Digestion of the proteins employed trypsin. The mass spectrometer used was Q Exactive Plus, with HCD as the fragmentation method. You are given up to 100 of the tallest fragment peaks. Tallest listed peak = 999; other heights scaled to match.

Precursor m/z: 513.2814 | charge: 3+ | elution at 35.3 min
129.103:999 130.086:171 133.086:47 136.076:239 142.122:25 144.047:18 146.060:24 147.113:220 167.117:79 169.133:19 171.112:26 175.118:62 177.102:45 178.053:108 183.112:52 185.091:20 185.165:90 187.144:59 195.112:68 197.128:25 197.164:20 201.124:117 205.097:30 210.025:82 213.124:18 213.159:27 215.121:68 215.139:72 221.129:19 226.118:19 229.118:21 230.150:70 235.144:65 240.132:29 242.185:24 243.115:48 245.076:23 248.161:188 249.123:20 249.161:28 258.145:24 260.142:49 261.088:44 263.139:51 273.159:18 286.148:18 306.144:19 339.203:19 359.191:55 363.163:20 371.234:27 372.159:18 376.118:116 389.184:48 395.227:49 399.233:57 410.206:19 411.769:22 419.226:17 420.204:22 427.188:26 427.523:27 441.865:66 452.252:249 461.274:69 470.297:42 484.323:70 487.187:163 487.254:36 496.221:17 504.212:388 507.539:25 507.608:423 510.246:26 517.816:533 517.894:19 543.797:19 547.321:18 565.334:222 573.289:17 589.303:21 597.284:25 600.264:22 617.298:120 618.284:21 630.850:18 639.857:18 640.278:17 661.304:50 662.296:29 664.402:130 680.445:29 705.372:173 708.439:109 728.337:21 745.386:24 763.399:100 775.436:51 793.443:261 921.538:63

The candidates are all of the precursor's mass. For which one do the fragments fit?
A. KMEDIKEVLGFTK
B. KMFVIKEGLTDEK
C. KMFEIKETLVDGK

Select A (KMEDIKEVLGFTK). Count of matched b and y ions: 19 for A, 4 for B and 4 for C.

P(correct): 99%
Fragment matches: 129.103 -> y1-H2O, 130.086 -> y1-NH3, 147.113 -> y1, 171.112 -> int. LG, 177.102 -> int. GF-CO, 185.165 -> int. VL-CO, 201.124 -> int. DI-CO, 205.097 -> int. GF, 213.159 -> int. VL, 221.129 -> int. FT-CO, 229.118 -> int. DI, 230.150 -> y2-H2O, 240.132 -> int. KE-H2O, 242.185 -> int. IK, 243.115 -> b2-NH3, 245.076 -> int. ED, 248.161 -> y2, 249.123 -> int. FT, 258.145 -> int. KE, 260.142 -> b2, 261.088 -> int. ME, 306.144 -> int. GFT, 372.159 -> b3-NH3, 376.118 -> int. MED, 389.184 -> b3, 395.227 -> y3, 419.226 -> int. LGFT, 452.252 -> y4, 461.274 -> y8^2+, 470.297 -> int. IKEV, 487.187 -> b4-NH3, 487.254 -> b8^2+, 504.212 -> b4, 507.608 -> parent-NH3^3+, 517.816 -> y9^2+, 543.797 -> b9^2+, 547.321 -> y5-H2O, 565.334 -> y5, 589.303 -> a5, 600.264 -> b5-NH3, 617.298 -> b5, 630.850 -> y11-H2O^2+, 639.857 -> y11^2+, 664.402 -> y6, 705.372 -> y12^2+, 745.386 -> b6, 775.436 -> y7-H2O, 793.443 -> y7, 921.538 -> y8